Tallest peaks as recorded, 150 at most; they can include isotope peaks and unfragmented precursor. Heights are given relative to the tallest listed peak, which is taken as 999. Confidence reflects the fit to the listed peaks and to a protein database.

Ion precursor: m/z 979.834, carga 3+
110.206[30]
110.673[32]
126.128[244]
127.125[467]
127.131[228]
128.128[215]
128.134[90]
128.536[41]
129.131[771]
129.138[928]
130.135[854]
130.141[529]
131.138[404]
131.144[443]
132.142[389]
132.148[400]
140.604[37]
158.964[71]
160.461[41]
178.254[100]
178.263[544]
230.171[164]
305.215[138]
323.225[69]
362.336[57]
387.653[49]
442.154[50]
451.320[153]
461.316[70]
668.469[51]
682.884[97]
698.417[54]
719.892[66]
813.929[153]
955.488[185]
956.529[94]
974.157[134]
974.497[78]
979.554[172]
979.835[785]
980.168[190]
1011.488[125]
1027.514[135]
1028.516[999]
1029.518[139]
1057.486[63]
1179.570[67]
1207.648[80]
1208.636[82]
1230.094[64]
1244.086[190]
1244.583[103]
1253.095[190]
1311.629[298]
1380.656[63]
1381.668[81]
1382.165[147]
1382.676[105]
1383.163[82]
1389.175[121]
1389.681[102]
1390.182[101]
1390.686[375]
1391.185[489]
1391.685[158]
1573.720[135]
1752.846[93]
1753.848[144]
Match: (tmtpro)-RYTMGDAPDFDRSQWLNEK(tmtpro) (confidence 0.90)
Share of listed intensity explained: 70%; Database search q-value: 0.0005
Marked peaks:
* 126.128 = reporter ion
* 127.125 = reporter ion
* 127.131 = reporter ion
* 128.128 = reporter ion
* 128.134 = reporter ion
* 129.131 = reporter ion
* 129.138 = reporter ion
* 130.135 = reporter ion
* 130.141 = reporter ion
* 131.138 = reporter ion
* 131.144 = reporter ion
* 132.142 = reporter ion
* 132.148 = reporter ion
* 305.215 = cleaved tag
* 451.320 = y1+
* 461.316 = b1+
* 682.884 = y8++
* 813.929 = y10++
* 955.488 = y13++
* 974.157 = precursor-NH3+++
* 974.497 = precursor-NH3+++ iso1
* 979.835 = precursor+++
* 980.168 = precursor+++ iso1
* 1011.488 = b6-NH3+
* 1028.516 = b6+
* 1029.518 = b6+ iso1
* 1057.486 = b15-NH3++
* 1179.570 = b17++
* 1230.094 = y18-H2O++
* 1244.086 = b18++
* 1244.583 = b18++ iso1
* 1311.629 = b9+
* 1573.720 = b11+

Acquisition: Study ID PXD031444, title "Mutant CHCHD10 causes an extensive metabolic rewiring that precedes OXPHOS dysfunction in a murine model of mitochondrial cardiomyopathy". Material from Mus musculus was analysed. Conditions of this sample: material: heart. Protease used: trypsin. Data were collected with HCD fragmentation on Orbitrap Fusion Lumos.